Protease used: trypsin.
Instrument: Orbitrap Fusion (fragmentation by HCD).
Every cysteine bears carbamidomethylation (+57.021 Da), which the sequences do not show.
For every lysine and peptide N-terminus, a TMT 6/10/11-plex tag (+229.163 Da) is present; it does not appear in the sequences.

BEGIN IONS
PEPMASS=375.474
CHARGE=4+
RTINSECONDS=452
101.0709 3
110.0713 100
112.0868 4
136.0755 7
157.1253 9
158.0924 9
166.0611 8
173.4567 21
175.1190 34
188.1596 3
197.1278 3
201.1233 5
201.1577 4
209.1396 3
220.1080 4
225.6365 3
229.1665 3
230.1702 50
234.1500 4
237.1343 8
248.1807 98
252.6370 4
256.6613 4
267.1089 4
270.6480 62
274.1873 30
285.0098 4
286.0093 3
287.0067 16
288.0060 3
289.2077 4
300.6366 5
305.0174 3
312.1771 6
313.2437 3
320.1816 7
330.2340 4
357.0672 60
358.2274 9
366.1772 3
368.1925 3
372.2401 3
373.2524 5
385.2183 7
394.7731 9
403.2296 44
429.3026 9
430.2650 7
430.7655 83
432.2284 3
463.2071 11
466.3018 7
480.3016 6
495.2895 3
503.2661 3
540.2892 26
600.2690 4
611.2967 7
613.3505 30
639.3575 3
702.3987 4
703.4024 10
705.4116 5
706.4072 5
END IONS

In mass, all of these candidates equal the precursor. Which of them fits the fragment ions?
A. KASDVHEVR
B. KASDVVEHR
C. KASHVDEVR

A

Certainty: 0.99
Assigned peaks: imm. H 110.07, b4²⁺ 430.77, y4²⁺ 270.65, whole tag 230.17, y3 403.23, y1 175.12, y2 274.19, b7²⁺ 613.35, y4 540.29, y1-NH3 158.09, internal-VH 237.13, y5²⁺ 320.18, y3-H2O 385.22, b5²⁺ 480.30, b3²⁺ 373.25, internal-HE 267.11, imm. R-NH3 112.09, internal-VH-CO 209.14, y5 639.36, internal-VHE 366.18